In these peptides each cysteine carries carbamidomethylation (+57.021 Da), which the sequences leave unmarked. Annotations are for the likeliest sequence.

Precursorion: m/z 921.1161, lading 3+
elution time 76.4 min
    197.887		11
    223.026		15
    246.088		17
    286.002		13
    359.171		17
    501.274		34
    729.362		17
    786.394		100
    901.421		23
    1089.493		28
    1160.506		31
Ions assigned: 501.274 [y4] | 729.362 [y6 +PM] | 786.394 [y7 +G] | 901.421 [y8 +D] | 1089.493 [y10 +ST] | 1160.506 [y11 +A] | 246.088 [b2 +NM] | 359.171 [b3 +I]
Putative peptide: NMITGAAQM(ox)DGAILVVASTDGPMPQTR, 90%
Modifications: oxidation on M9
Precursor mass error: +0.7 ppm
Matched intensity: 87%
Backbone bonds with an ion: 8 of 26
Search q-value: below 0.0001
Taxon: Streptococcus pneumoniae
Measured neutral mass: 2760.326 Da

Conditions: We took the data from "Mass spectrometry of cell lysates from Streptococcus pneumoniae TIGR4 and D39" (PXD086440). Species in the dataset: Streptococcus pneumoniae TIGR4 and Streptococcus pneumoniae D39. Experimental condition: strain: D39; genotype: wild type; material: cell lysate; extract: size-exclusion fractions 4-5, >10 kDa, SDS-PAGE band. Proteolytic enzyme: trypsin. Instrument for these spectra: Q Exactive HF.